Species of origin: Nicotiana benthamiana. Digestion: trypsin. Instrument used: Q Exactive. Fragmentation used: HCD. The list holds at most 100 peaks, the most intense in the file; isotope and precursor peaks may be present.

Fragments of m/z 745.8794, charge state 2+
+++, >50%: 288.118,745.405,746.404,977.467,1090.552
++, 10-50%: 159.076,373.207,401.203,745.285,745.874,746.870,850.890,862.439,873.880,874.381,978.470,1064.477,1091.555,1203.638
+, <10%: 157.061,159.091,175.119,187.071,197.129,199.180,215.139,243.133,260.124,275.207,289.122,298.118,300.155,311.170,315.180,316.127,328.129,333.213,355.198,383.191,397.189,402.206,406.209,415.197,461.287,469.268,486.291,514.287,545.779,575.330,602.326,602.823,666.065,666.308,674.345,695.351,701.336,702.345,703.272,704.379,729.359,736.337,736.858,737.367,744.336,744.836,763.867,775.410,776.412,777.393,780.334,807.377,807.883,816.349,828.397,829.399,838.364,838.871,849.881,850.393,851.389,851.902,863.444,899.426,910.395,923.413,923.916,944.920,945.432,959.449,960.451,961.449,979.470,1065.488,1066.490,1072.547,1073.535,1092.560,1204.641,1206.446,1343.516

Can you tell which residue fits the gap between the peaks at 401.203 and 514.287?
Between the peaks lies a gap of 113.084, matching leucine or isoleucine (L/I), for which the residue mass is 113.084.

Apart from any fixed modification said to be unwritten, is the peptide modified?
No modification to report.

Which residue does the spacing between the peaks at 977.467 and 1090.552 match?
Observed 113.085, residue mass 113.084, matched to leucine or isoleucine (L/I).

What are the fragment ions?
275.207 y2 +KK, 461.287 y3 +W, 575.330 y4 +N, 704.379 y5 +E, 775.410 y6 +A, 862.439 y7 +S, 977.467 y8 +D, 1090.552 y9 +I, 545.779 y9(2+), 1203.638 y10 +I, 602.326 y10(2+), 695.351 y12(2+) +GE, 159.076 b2 +TG, 288.118 b3 +E, 401.203 b4 +I, 514.287 b5 +I, 959.449 y8-H2O, 960.451 y8-NH3, 1072.547 y9-H2O, 1073.535 y9-NH3, 383.191 b4-H2O, 260.124 a3, 373.207 a4, 486.291 a5, 745.874 precursor(2+), 187.071 GE internal, 215.139 EI-CO internal, 243.133 EI internal, 300.155 GEI internal, 315.180 WK internal, 159.091 immonium W, 289.122 b3 isotope, 402.206 b4 isotope, 602.823 y10(2+) isotope, 776.412 y6 isotope, 863.444 y7 isotope, 961.449 y8-NH3 isotope, 978.470 y8 isotope, 979.470 y8 2nd isotope, 1091.555 y9 isotope, 1092.560 y9 2nd isotope, 1204.641 y10 isotope

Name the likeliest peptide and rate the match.
TGEIIDSAENWKK (confidence 99%)

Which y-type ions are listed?
y2, y3, y4, y5, y6, y7, y8, y9, y10 and y12.

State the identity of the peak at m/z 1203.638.
The identity of the m/z 1203.638 peak is y10: the last 10 residues (IIDSAENWKK), charge 1+.